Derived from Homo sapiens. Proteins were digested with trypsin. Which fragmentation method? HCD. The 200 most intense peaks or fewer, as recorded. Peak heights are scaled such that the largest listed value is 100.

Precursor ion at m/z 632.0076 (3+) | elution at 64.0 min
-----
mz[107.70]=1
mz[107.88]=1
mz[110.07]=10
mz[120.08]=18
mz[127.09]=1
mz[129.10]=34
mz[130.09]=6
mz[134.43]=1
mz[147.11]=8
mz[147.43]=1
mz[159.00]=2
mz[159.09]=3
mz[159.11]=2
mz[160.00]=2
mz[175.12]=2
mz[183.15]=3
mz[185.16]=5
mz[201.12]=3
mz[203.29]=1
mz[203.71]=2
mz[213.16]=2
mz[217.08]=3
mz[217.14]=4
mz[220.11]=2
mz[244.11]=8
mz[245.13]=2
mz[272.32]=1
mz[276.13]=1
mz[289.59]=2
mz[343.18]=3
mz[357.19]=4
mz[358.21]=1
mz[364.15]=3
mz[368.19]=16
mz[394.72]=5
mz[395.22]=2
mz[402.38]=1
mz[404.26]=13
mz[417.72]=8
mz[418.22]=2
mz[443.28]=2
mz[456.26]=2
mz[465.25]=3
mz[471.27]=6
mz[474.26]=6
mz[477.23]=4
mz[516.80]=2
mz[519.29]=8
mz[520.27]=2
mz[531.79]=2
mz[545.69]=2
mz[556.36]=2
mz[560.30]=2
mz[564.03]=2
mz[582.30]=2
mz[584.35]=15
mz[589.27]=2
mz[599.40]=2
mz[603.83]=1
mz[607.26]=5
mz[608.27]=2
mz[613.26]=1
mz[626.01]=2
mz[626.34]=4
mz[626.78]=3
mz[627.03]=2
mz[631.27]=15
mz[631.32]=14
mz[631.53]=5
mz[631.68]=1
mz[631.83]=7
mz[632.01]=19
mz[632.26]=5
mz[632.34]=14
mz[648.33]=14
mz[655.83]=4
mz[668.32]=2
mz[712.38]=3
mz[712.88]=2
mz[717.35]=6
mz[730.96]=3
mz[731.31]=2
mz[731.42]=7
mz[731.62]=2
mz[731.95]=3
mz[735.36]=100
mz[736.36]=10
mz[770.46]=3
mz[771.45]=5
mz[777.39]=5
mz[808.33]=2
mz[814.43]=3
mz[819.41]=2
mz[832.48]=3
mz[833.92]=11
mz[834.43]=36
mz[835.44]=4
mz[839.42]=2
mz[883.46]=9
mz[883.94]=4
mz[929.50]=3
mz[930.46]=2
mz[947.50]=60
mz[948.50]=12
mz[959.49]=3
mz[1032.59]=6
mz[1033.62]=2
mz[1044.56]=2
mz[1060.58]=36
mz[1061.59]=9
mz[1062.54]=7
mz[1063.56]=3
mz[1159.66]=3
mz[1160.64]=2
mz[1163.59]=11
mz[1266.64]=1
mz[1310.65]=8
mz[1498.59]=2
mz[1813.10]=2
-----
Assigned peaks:
ion	m/z
y6	735.36
b8	947.50
b9	1060.58
y7	834.43
y1-H2O	129.10
prec(3+)	632.01
Imm-F	120.08
y6(2+)	368.19
b5	584.35
y5	648.33
prec(3+)+i	632.34
y3	404.26
b8+i	948.50
y14(2+)	833.92
y10	1163.59
y6+i	736.36
y15(2+)	883.46
b9+i	1061.59
y4	519.29
y7(2+)	417.72
y11	1310.65
y1	147.11
internal GW	244.11
b6	731.42
y9	1062.54
b8(2+)	474.26
a9	1032.59
y6-H2O	717.35
y1-NH3	130.09
b4	471.27
internal LV-CO	185.16
y11(2+)	655.83
internal GWI	357.19
prec-NH3(3+)	626.34
y7+i	835.44
internal IFTD	477.23
b8-H2O(2+)	465.25
y12(2+)	712.38
b10	1159.66
Imm-W	159.09
internal FTD	364.15
b7	832.48
internal TD	217.08
internal VGW	343.18
b8-NH3	930.46
internal LV	213.16
prec-H2O(3+)	626.01
a5	556.36
y10(2+)	582.30
y12(2+)+i	712.88
a4	443.28
Plausible peptides:
1. KVGWIFTDLVSEDTRK - confident
Mods: none; Formula: C86H136N22O26; Precursor mass error: +0.7 ppm; Intensity explained: 75%; Backbone bonds with an ion: 13 of 15; Protein: Nuclear protein localization protein 4 homolog (NPLOC4, Q8TAT6); Protein positions: 307-322; Protein's organism: Homo sapiens